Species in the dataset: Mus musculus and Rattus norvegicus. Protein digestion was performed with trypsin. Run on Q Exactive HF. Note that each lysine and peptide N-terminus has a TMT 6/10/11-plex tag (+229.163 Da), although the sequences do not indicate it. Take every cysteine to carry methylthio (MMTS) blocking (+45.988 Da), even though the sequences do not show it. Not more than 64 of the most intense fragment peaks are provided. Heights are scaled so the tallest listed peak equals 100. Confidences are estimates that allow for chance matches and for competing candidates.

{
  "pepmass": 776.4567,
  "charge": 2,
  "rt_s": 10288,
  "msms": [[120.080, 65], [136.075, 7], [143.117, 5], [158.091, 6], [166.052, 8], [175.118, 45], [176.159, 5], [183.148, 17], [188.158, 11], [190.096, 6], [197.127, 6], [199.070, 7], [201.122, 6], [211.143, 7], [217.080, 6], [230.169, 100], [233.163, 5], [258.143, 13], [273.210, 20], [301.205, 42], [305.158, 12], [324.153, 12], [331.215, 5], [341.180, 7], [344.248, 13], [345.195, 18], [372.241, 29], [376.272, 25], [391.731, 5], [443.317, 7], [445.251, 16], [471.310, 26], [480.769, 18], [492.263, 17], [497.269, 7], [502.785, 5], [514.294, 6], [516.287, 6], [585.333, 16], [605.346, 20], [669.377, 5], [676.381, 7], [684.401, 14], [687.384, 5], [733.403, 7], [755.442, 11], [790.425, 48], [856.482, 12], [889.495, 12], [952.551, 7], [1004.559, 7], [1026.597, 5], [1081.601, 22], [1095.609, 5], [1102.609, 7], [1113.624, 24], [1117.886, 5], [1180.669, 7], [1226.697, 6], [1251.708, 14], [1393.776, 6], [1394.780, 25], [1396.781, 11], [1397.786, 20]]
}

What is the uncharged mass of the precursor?
M = (m/z − 1.00728) × 2 = 1550.899 Da.

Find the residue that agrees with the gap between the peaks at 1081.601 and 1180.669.
The two peaks differ by 99.068; this matches valine (V), residue mass 99.068.

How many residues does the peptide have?
It contains 12 residues.

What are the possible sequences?
AAVESLGFILFR
Estimated probability: 99%
Could also be: none close

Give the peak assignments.
175.118: y1
952.551: y8
1081.601: y9
1180.669: y10
1251.708: y11
301.205: b1
372.241: b2
471.310: b3
687.384: b5
1004.559: b8
158.091: y1-NH3
305.158: y2-NH3
669.377: b5-H2O
273.210: a1
344.248: a2
443.317: a3
258.143: internal SLG
120.080: immonium F
230.169: whole tag

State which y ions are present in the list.
y1, y8, y9, y10 and y11.

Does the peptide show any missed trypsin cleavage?
None were missed.

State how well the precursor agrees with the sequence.
The error is -2.3 ppm, given a calculated m/z of 776.4585.